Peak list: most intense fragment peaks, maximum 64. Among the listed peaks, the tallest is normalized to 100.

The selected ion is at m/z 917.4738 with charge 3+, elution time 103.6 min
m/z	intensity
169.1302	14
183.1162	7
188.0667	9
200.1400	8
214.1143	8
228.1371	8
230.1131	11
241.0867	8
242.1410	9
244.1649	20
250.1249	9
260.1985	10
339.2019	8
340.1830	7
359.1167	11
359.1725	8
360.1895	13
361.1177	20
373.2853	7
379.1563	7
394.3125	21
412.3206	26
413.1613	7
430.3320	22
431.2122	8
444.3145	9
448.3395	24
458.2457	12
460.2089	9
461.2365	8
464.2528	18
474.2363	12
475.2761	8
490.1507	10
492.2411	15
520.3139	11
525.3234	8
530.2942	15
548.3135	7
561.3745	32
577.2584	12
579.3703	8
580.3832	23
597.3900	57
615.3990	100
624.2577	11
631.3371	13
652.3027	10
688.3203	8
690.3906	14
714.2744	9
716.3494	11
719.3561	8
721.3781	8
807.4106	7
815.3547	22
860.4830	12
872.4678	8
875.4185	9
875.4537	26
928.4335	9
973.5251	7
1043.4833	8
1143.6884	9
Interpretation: ISGSFLPFLDENLLESLGVSSLEQR
Confidence in the match: low, 60%
Observed mass: 2749.400 Da
Fragment annotation: b2-H2O at 183.12, y6(2+) at 360.19, a5 at 464.25, b5-H2O at 474.24, b5 at 492.24, y6 at 719.36, y8 at 875.45

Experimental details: Sampled organism(s): Rattus norvegicus. Liver tissue homogenized and lyophilized; bile after 6 h perfusion; FASP digestion and desalting; nanoHPLC (UltiMate 3000) coupled to ESI-QTOF Impact II; ProteinScape label-free quantification, emPAI for bile. Experimental condition: strain: Sprague-Dawley; material: liver tissue. Proteolytic enzyme: trypsin. Instrument of acquisition: impact II.